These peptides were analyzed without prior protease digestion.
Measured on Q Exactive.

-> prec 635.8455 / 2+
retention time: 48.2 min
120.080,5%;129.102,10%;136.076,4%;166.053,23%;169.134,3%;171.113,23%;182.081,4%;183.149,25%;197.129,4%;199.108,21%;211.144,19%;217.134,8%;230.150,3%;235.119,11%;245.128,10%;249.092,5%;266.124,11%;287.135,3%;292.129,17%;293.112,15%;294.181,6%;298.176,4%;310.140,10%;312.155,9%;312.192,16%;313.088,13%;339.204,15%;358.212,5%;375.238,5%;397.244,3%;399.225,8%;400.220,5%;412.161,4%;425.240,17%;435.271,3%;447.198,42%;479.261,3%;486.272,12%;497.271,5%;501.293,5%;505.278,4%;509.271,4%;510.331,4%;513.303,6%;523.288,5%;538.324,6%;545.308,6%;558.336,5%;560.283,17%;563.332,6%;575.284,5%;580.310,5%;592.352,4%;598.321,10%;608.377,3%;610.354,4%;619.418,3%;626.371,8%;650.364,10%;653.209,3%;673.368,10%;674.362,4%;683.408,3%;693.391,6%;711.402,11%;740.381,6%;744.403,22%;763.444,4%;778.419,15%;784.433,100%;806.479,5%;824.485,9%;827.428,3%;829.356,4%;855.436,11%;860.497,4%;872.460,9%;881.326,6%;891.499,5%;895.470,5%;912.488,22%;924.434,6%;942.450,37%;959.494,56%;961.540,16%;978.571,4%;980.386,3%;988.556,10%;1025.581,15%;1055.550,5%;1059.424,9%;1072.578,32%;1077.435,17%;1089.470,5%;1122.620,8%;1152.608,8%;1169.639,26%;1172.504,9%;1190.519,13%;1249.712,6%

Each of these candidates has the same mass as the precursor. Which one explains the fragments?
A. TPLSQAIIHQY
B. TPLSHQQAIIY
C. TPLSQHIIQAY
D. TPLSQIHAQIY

Pick A, TPLSQAIIHQY. Match counts for b and y ions: 18 for A, 9 for B, 10 for C and 10 for D.

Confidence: confident
Fragment assignments:
mz,ion
136.08,imm(Y)
171.11,a2
182.08,y1
183.15,int(PL-CO)
199.11,b2
211.14,int(PL)
266.12,int(HQ)
287.14,int(SQA)
292.13,y2-H2O
293.11,y2-NH3
294.18,b3-H2O
298.18,int(PLS)
310.14,y2
312.19,b3
399.23,b4
400.22,int(LSQA)
435.27,int(AIIH)
447.20,y3
497.27,int(PLSQA)
509.27,b5-H2O
545.31,b10(2+)
560.28,y4
580.31,b6-H2O
598.32,b6
610.35,int(PLSQAI)
673.37,y5
683.41,a7
693.39,b7-H2O
711.40,b7
744.40,y6
806.48,b8-H2O
824.49,b8
855.44,y7-NH3
872.46,y7
959.49,y8
961.54,b9
1055.55,y9-NH3
1072.58,y9
1152.61,y10-NH3
1169.64,y10
Probable co-eluting peptide: FPLQPEAQRAL (2+, m/z 635.35): b2 245.13, b3 358.21, b4 486.27, y5 558.34, y7 784.43, y8 912.49, y10 1122.62